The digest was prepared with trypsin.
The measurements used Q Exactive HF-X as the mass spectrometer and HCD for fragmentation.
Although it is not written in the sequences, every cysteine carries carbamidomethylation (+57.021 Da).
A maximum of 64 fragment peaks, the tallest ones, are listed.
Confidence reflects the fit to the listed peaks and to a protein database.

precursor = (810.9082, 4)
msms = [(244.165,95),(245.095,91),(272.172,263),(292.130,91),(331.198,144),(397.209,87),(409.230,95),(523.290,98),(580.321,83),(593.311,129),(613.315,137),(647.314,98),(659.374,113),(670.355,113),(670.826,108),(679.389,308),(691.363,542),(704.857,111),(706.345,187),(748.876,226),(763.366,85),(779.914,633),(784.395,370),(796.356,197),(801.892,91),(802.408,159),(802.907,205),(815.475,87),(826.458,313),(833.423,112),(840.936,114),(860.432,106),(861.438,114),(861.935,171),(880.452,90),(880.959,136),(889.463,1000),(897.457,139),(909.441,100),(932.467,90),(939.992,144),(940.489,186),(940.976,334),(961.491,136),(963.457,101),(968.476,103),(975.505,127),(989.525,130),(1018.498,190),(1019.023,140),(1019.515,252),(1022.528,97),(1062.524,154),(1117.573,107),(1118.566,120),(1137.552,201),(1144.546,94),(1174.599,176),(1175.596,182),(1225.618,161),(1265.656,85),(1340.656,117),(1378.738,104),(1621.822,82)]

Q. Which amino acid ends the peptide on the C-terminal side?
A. R, that is, arginine.

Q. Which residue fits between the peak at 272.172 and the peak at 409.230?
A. The separation is 137.058, consistent with histidine (H) at residue mass 137.059.

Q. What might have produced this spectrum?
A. RTPPAGVFYQGWSATPIAN(deam)GSLGHDIHHPR (almost certain, 99%)

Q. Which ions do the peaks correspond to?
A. y2 at 272.172 | internal-PIAN(deam) at 397.209 | y3 at 409.230 | b6 at 580.321 | y11^2+ at 613.315 | y5 at 659.374 | y12^2+ at 670.826 | b7 at 679.389 | y13^2+ at 706.345 | b15-NH3^2+ at 801.892 | y15-H2O^2+ at 802.408 | y15-NH3^2+ at 802.907 | b8 at 826.458 | y16^2+ at 861.935 | y17^2+ at 897.457 | y18-NH3^2+ at 932.467 | y18^2+ at 940.976 | y8 at 968.476 | b9 at 989.525 | y20^2+ at 1062.524 | b10 at 1117.573 | b11 at 1174.599 | b11 M+1 at 1175.596 | y11 at 1225.618 | y12 at 1340.656 | y15 at 1621.822

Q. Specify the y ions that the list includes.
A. y2, y3, y5, y8, y11, y12, y13, y15, y16, y17, y18 and y20.